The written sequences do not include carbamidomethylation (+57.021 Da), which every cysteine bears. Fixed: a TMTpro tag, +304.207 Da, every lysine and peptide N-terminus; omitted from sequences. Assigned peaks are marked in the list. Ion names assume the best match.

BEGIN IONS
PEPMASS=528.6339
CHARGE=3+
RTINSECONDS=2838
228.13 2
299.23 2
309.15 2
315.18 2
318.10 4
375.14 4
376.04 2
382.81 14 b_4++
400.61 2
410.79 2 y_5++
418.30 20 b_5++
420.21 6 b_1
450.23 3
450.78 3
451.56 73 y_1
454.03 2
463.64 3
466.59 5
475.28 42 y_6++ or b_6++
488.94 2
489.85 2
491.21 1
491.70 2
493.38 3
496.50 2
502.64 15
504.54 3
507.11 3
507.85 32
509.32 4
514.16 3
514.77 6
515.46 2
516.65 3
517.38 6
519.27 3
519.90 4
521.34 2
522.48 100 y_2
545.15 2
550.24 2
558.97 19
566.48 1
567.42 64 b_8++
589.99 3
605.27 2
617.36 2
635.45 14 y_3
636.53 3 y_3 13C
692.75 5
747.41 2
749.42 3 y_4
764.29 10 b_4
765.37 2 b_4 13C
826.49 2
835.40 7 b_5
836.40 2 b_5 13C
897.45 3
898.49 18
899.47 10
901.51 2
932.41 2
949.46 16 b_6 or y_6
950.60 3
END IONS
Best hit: DSQEANLAK
Confidence in the match: very high, 99%
Alternatives: nothing close
Elemental formula: C55[13C]14H116N14[15N]4O23; Mass error: -0.8 ppm; Share of listed intensity explained: 64%; Bond coverage: 6 of 8; Precursor neutral mass: 1582.880 Da; Order taken from the database: S2-E4

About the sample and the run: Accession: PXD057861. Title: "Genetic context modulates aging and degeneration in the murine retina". Organism(s): Mus musculus. Sample details: material: retina; mixed conditions: nine mouse strains at 4, 12 and 18 months, both sexes, plus pooled carrier channel. Enzyme: trypsin. Run on Orbitrap Eclipse, fragmented with CID. Fragments were measured at unit resolution, so match them within 0.5 m/z.